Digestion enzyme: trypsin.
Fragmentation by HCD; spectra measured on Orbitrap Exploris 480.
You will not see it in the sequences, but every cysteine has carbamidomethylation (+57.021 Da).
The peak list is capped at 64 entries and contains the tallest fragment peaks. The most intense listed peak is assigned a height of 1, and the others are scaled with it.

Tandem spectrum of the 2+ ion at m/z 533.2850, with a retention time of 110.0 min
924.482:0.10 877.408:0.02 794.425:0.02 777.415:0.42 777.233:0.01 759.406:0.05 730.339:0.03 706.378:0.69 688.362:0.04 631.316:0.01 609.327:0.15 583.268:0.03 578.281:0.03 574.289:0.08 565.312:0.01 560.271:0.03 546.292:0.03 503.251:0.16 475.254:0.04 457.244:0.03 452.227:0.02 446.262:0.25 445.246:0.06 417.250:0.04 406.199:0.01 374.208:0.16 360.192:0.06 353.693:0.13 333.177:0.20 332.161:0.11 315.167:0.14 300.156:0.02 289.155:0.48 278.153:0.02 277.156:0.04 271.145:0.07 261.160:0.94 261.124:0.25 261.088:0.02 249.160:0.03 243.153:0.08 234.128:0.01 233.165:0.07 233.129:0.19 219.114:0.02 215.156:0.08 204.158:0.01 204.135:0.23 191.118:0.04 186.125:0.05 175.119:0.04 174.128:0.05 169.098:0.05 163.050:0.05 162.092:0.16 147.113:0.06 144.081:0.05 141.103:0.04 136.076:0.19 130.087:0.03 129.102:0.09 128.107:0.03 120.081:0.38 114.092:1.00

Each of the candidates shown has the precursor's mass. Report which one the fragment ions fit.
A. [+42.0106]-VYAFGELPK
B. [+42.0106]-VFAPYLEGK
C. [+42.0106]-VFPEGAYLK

The peptide is [+42.0106]-VFAPYLEGK (B). b and y ion matches: 2 for A, 12 for B and 4 for C.

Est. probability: 85%
Annotation: 114.092: a1+; 261.160: a2+; 706.378: y6+; 289.155: b2+; 777.415: y7+; 120.081: imm. F; 446.262: y4+; 261.124: internal-PY; 204.135: y2+; 333.177: y3+; 233.129: internal-PY-CO; 136.076: imm. Y; 503.251: internal-PYLE; 374.208: internal-PYL; 609.327: y5+; 315.167: y3-H2O+; 353.693: y6++; 332.161: internal-APY; 924.482: y8+; 129.102: y1-H2O+; 271.145: b2-H2O+; 360.192: b3+; 147.113: y1+; 445.246: internal-APYL; 186.125: y2-H2O+; 169.098: internal-AP; 759.406: y7-H2O+; 141.103: internal-AP-CO; 688.362: y6-H2O+; 191.118: internal-FA-CO; 277.156: internal-YL; 130.087: y1-NH3+; 560.271: internal-PYLEG; 249.160: internal-YL-CO; 457.244: b4+; 300.156: internal-LEG; 219.114: internal-FA; 406.199: internal-YLE